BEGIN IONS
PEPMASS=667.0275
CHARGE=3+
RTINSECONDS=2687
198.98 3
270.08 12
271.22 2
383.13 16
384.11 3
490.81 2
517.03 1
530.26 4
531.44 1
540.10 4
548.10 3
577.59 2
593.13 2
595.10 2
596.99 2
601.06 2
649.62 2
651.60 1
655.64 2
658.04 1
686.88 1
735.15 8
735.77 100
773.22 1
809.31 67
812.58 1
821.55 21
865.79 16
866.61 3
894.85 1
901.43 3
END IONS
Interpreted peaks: y_13^2 (735.77), y_14^2 (809.31), y_6 (821.55), b_4 (383.13), y_15^2 (865.79), b_3 (270.08), b_5 (530.26), b_4 13C (384.11), y_16^2 (901.43), b_2 (198.98), y_13^3 (490.81), y_16^3 (601.06), b_5 13C (531.44)
Top candidate: (fo)-VAALFPALRPGGFQAHYR
Confidence: 90%
Modified residues: formylation on the N-terminus
Monoisotopic mass: 1998.0588 Da
Share of listed intensity explained: 86%
Bond coverage: 5 of 17
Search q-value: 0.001
Precursor neutral mass: 1998.061 Da

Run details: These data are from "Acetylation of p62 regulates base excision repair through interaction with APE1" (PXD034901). The sample is from Homo sapiens. The sample: material: cells; genotype: Flag-p62 K264Q (acetylation-mimic) expression; treatment: pull-down bait Flag-p62-K264Q; extract: Flag-M2 affinity purification. Enzyme: trypsin. Precursors were fragmented using CID; instrument: LTQ Orbitrap Elite. Fragment tolerance: 0.5 m/z.